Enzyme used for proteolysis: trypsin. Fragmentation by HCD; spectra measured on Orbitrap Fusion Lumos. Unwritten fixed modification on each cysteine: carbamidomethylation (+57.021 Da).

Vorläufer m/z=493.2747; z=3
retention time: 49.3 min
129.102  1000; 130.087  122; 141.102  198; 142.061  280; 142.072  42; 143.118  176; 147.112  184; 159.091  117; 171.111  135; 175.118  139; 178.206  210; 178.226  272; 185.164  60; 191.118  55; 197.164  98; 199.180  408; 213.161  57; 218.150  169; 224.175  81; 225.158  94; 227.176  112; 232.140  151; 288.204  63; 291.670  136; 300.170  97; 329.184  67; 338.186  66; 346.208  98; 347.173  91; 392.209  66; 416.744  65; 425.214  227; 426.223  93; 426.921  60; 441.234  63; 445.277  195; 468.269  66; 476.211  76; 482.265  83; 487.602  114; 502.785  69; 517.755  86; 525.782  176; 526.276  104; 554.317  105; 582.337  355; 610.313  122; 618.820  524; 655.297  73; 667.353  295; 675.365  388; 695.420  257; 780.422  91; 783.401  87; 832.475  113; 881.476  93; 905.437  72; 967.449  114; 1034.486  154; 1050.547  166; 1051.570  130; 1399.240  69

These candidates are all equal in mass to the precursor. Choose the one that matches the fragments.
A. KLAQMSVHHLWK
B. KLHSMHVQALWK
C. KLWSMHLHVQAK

Answer: C

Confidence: very high, 99%
Fragment ions: 129.10 y1-H2O, 618.82 y10 2+, 675.37 y11 2+, 582.34 y5, 695.42 y6, 445.28 y4, 147.11 y1, 525.78 y9 2+, 218.15 y2, 1050.55 y9, 291.67 y5 2+, 130.09 y1-NH3, 610.31 y10-NH3 2+, 159.09 immonium W, 487.60 precursor-NH3 3+, 832.48 y7, 346.21 y3, 225.16 b2-NH3, 783.40 b6, 482.27 y8 2+, 224.18 b2-H2O, 329.18 y3-NH3, 392.21 b6 2+, 416.74 y7 2+